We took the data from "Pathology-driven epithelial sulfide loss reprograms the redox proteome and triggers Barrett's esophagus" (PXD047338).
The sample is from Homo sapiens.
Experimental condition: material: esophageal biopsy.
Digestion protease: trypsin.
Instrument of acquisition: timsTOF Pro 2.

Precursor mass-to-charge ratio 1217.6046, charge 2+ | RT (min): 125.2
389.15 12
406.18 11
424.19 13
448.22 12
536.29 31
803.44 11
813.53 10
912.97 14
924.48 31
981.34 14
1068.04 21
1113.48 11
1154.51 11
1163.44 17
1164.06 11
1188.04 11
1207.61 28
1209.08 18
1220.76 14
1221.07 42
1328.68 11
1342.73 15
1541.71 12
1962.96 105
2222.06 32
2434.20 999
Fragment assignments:
ion	m/z
y17	1962.96
y19^2	1068.04
y20	2222.06
b9	924.48
b12-H2O	1207.61
b15-NH3	1541.71
precursor-NH3^2	1209.08
What it could be:
1. VLSGDPQNLSDVDAFNLLLEM(+15.99)K, 60%